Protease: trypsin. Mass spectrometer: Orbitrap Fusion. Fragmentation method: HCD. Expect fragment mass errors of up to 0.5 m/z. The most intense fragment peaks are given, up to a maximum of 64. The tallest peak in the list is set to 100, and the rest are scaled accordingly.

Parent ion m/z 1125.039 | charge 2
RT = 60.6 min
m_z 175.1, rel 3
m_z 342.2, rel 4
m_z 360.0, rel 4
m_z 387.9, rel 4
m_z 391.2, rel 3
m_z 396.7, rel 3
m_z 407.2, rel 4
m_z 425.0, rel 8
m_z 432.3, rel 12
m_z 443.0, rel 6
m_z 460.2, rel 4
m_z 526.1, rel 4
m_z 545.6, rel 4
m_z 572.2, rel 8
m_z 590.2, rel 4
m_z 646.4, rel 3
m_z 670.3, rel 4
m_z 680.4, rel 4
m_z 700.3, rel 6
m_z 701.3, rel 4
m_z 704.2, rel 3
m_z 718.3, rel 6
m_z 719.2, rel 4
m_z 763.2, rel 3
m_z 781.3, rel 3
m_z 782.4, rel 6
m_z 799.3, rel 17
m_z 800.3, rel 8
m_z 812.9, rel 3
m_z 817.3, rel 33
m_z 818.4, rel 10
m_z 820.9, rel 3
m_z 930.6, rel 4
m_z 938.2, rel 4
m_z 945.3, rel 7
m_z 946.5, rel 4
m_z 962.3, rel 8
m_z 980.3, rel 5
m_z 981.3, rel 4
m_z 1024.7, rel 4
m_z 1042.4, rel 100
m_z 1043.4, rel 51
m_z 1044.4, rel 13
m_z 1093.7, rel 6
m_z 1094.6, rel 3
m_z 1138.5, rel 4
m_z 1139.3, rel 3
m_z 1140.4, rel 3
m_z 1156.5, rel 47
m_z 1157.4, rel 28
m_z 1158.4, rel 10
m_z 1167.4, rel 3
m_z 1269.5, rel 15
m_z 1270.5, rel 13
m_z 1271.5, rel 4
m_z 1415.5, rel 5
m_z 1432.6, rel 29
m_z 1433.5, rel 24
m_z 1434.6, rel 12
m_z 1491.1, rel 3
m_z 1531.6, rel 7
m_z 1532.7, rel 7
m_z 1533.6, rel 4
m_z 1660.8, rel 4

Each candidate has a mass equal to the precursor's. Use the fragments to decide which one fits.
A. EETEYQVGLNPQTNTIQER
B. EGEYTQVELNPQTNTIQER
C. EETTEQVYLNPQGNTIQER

Answer C: EETTEQVYLNPQGNTIQER. A count of matched b and y ions gives 7 for A, 4 for B and 16 for C.

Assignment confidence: firm
Assignments: 175.1: y(1); 342.2: b(3)-H2O; 360.0: b(3); 432.3: y(3); 443.0: b(4)-H2O; 572.2: b(5)-H2O; 590.2: b(5); 700.3: b(6)-H2O; 718.3: b(6); 799.3: b(7)-H2O or y(7)-H2O; 817.3: y(7); 818.4: y(7) isotope; 945.3: y(8); 946.5: y(8) isotope; 962.3: b(8)-H2O; 980.3: b(8); 1042.4: y(9); 1043.4: y(9) isotope; 1138.5: y(10)-H2O; 1156.5: y(10); 1157.4: y(10) isotope; 1269.5: y(11); 1270.5: y(11) isotope; 1432.6: b(12) or y(12); 1531.6: y(13); 1532.7: y(13) isotope